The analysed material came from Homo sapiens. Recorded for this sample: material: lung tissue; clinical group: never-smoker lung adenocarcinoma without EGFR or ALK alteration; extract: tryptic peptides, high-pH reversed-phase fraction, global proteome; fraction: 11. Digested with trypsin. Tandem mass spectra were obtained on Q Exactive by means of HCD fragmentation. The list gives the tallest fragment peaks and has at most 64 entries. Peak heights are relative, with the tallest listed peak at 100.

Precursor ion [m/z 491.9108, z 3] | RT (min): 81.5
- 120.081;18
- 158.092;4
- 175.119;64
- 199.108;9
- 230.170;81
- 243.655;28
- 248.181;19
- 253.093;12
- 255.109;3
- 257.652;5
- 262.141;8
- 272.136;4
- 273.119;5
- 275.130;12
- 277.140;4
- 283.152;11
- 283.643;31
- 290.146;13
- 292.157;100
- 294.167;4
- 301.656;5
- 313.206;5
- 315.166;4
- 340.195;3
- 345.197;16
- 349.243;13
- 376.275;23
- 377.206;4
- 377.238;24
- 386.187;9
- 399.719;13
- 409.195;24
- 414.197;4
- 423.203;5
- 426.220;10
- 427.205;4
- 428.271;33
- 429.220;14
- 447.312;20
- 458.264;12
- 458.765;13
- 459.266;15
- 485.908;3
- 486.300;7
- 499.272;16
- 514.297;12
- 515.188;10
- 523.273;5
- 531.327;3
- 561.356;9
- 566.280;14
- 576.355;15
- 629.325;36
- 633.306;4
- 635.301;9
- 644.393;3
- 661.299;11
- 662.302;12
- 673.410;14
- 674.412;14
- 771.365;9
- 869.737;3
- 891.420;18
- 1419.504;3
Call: [+229.1629]-FHDFDHRDR
Probability correct: 99%
Other candidates: n/a
Mods: a TMT 6/10/11-plex tag on the N-terminus; Formula: C62[13C]4H93N20[15N]O18; Monoisotopic mass: 1472.7112 Da; Precursor mass error: -0.4 ppm; Bond coverage: 6 of 8; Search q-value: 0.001; Observed mass: 1472.711 Da
Peak annotations: {"y_4++": 292.157, "tag ion": 230.170, "y_1": 175.119, "b_3": 629.325, "y_4-NH3++": 283.643, "b_1": 377.238, "int. DHR": 409.195, "Imm-F": 120.081, "b_5": 891.420, "y_4-NH3": 566.280, "y_3-NH3": 429.220, "a_1": 349.243, "y_2": 290.146, "int. HD": 253.093, "b_2": 514.297, "y_4-H2O++": 283.152, "int. HDFD": 515.188, "a_2": 486.300, "b_2++": 257.652, "y_2-NH3": 273.119, "y_6++": 423.203, "int. HR": 294.167, "b_3++": 315.166, "y_1-NH3": 158.092, "y_6-H2O++": 414.197, "y_2-H2O": 272.136, "p-H2O+++": 485.908}